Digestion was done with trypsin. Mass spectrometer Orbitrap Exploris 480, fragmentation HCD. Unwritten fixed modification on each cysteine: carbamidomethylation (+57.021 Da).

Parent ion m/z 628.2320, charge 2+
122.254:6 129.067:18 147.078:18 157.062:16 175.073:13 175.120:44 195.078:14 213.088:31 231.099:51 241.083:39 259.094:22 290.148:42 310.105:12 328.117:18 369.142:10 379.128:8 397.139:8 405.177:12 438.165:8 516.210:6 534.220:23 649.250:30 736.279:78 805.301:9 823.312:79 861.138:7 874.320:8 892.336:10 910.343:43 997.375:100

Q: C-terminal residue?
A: Arginine [R].

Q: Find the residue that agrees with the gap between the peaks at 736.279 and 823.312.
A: The gap equals 87.033 and corresponds to serine (S), which has a residue mass of 87.032.

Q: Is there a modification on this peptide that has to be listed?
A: No, none.

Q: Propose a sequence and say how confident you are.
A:
1) EESSSSDEDDR, probability 0.99

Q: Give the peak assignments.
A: 175.120 = y1, 290.148 = y2, 405.177 = y3, 534.220 = y4, 649.250 = y5, 736.279 = y6, 823.312 = y7, 910.343 = y8, 997.375 = y9, 259.094 = b2, 516.210 = y4-H2O, 805.301 = y7-H2O, 892.336 = y8-H2O, 241.083 = b2-H2O, 328.117 = b3-H2O, 231.099 = a2, 147.078 = internal-SS-CO, 157.062 = internal-SS-H2O, 175.073 = internal-SS

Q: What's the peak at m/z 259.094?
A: m/z 259.094 represents b2, namely the first 2 residues (EE), charge 1+.

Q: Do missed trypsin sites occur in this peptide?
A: No.

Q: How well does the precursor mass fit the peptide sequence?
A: The theoretical m/z is 628.2315, which gives an error of +0.8 ppm.